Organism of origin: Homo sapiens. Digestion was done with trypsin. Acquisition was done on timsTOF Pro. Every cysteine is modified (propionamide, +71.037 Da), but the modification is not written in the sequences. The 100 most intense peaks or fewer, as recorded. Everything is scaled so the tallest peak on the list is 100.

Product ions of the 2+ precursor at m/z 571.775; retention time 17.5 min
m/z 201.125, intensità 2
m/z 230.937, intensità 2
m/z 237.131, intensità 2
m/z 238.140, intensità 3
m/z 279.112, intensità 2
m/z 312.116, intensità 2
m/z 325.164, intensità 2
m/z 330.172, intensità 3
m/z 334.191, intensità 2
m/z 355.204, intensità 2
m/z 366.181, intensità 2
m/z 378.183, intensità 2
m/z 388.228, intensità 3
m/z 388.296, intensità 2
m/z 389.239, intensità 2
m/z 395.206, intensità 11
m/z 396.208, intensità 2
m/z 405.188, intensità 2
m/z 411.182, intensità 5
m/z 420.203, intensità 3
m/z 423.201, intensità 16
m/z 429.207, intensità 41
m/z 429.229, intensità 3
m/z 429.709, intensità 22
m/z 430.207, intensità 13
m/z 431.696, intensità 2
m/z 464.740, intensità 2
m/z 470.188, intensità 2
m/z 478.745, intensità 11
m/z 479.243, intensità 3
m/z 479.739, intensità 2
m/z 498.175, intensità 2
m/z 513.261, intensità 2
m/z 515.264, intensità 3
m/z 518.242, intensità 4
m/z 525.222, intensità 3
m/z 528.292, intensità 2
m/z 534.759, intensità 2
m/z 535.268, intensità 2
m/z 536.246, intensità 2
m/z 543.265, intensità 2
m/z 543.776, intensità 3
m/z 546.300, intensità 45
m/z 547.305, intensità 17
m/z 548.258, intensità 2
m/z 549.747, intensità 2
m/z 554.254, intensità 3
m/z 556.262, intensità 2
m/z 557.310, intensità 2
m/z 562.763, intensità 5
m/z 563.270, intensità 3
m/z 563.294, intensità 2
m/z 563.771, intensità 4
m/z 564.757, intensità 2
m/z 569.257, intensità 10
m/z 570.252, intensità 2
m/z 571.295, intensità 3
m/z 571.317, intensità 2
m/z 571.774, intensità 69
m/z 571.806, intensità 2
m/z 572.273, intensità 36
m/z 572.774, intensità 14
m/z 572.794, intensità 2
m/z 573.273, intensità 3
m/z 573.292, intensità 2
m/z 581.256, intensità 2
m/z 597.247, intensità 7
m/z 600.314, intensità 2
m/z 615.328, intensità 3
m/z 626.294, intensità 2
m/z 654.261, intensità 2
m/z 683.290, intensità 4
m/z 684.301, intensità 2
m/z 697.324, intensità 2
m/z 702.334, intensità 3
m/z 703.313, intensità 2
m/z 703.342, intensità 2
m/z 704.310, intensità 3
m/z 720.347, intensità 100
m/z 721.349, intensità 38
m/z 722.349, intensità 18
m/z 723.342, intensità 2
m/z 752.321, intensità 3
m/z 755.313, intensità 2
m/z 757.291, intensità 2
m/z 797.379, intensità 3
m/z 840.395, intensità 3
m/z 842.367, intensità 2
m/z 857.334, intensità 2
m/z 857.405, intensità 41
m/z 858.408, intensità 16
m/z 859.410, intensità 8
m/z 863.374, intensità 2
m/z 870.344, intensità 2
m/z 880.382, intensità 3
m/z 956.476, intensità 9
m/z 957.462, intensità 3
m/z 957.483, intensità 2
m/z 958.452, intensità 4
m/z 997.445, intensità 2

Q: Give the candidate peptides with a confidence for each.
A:
1) GEVHCGTNVR	very high, 99%

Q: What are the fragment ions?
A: 720.347 y6; 571.774 precursor^2; 546.300 y5; 857.405 y7; 429.207 y7^2; 721.349 y6 13C; 572.273 precursor^2 13C; 429.709 y7^2 13C; 722.349 y6 13C2; 547.305 y5 13C; 858.408 y7 13C; 423.201 b4; 572.774 precursor^2 13C2; 430.207 y7^2 13C2; 395.206 a4; 478.745 y8^2; 956.476 y8; 859.410 y7 13C2; 597.247 b5; 411.182 int. VHC; 562.763 precursor-H2O^2; 563.771 precursor-H2O^2 13C2; 479.243 y8^2 13C; 702.334 y6-H2O; 563.270 precursor-H2O^2 13C; 388.228 y3; 420.203 y7-H2O^2; 573.273 precursor^2 13C3; 396.208 a4 13C; 755.313 b7; 703.313 y6-NH3; 654.261 b6; 957.483 y8 13C; 703.342 y6-H2O 13C; 405.188 b4-H2O; 543.265 y9^2; 528.292 y5-H2O

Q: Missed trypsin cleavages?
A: No missed cleavages.

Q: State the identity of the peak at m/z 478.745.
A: Peak m/z 478.745 -> y8^2: the last 8 residues (VHCGTNVR), charge 2+.